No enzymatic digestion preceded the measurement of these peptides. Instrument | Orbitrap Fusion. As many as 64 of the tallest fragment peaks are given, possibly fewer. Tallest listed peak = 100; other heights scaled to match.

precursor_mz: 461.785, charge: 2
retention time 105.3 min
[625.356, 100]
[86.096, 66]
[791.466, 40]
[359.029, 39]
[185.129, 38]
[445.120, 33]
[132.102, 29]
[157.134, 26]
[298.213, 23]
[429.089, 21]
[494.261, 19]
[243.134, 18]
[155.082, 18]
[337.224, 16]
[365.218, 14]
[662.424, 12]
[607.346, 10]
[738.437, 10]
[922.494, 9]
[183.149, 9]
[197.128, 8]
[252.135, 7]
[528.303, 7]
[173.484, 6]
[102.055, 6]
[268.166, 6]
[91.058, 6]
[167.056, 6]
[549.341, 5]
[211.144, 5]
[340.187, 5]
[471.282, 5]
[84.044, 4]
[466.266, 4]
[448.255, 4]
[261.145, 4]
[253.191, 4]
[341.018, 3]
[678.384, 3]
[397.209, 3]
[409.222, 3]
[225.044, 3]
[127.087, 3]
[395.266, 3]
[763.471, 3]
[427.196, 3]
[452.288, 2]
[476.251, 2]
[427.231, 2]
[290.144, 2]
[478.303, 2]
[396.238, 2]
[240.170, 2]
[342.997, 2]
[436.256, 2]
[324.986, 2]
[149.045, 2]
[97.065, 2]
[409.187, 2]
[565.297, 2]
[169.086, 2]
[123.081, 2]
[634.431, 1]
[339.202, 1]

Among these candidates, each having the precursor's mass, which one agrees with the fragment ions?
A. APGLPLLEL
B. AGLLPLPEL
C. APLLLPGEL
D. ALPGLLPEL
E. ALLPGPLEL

E. The counts of b and y ions that match are 7 for A, 6 for B, 6 for C, 9 for D and 13 for E.

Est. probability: 99%
Peak labels: Imm-E-H2O at 84.044, Imm-L/I at 86.096, Imm-E at 102.055, int. PG-CO at 127.087, y1 at 132.102, int. PG at 155.082, a2 at 157.134, int. LP-CO at 183.149, b2 at 185.129, int. LP at 211.144, y2-H2O at 243.134, int. PGP at 252.135, y2 at 261.145, int. LPG at 268.166, b3 at 298.213, int. PLE at 340.187, int. LPGP at 365.218, b4 at 395.266, int. GPLE at 397.209, b5 at 452.288, y4 at 471.282, int. PGPLE at 494.261, y5 at 528.303, b6 at 549.341, y6-H2O at 607.346, y6 at 625.356, a7 at 634.431, b7 at 662.424, y7 at 738.437, a8 at 763.471, b8 at 791.466